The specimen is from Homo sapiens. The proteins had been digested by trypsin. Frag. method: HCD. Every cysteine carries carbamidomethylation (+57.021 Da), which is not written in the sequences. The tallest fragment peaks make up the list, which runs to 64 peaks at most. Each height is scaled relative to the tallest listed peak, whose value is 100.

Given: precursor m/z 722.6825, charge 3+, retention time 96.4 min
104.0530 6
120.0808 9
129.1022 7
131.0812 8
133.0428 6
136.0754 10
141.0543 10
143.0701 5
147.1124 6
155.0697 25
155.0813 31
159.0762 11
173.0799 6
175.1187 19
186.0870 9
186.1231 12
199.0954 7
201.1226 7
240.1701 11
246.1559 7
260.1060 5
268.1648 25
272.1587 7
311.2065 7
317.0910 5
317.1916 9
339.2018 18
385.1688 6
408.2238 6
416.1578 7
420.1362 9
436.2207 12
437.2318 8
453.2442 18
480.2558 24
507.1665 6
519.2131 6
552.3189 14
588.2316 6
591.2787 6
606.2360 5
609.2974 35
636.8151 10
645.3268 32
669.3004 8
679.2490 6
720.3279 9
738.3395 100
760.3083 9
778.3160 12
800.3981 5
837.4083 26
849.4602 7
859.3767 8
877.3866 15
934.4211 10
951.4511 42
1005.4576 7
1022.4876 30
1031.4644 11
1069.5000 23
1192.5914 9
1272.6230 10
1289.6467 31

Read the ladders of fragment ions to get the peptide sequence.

With m/z 722.6825 and charge 3+, the precursor has a neutral mass of 2165.026 Da.

With water plus a proton (19.018) as the starting point, the y ladder from the C-terminus reads:
y1 175.1187: +156.1009 = R
y2 246.1559: +71.0372 = A
y3 317.1916: +71.0357 = A
y4 480.2558: +163.0642 = Y
y5 609.2974: +129.0416 = E
y6 738.3395: +129.0421 = E
y7 837.4083: +99.0688 = V
y8 951.4511: +114.0428 = N
y9 1022.4876: +71.0365 = A
y11 1192.5914: +170.1038 = a mass that would fit A + V, or G + L/I
y12 1289.6467: +97.0553 = P
Delta mass, final y ion to intact peptide (MH+): 876.39 = unidentified residues

The b ladder begins at 1.007 (a proton) and is read from the N-terminus:
b2 159.0762: +158.0689 = a mass that would fit A + S, or G + T
b3 272.1587: +113.0825 = L/I
b? 679.2490: +407.0903 = unidentified residues
b? 778.3160: +99.0670 = V
b? 877.3866: +99.0706 = V
b? 1031.4644: +154.0778 = a mass that would fit G + P

From b 1031.4644, y 1192.5914 and the neutral mass: 57.02 = G
From b 1031.4644, y 1022.4876 and the neutral mass: 113.09 = L/I

Putting the steps together: [158.0689 Da]L[407.0903 Da]VVPGLANVEEYAAR. This is not a full sequence. Mass does not tell L from I, so L stands for either.

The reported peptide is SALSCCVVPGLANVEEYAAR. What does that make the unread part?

Gap 158.0689 -> SA (158.069)
Gap 407.0903 -> SC[+57.0215]C[+57.0215] (407.093)
The whole peptide comes to 2165.025 Da, against 2165.026 measured.

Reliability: 99%
What each peak is: 131.0812 a2 | 133.0428 imm C(cam) | 136.0754 imm Y | 155.0813 PG internal | 159.0762 b2 | 175.1187 y1 | 186.0870 AN internal | 201.1226 LS internal | 246.1559 y2 | 260.1060 CV internal | 268.1648 PGL internal | 272.1587 b3 | 317.1916 y3 | 339.2018 PGLA internal | 420.1362 CCV internal | 453.2442 PGLAN internal | 480.2558 y4 | 507.1665 SCCV internal | 609.2974 y5 | 636.8151 y12-NH3++ | 645.3268 y12++ | 679.2490 b6 | 720.3279 y6-H2O | 738.3395 y6 | 760.3083 b7-H2O | 778.3160 b7 | 837.4083 y7 | 859.3767 b8-H2O | 877.3866 b8 | 934.4211 y8-NH3 | 951.4511 y8 | 1005.4576 y9-NH3 | 1022.4876 y9 | 1031.4644 b10 | 1192.5914 y11 | 1272.6230 y12-NH3 | 1289.6467 y12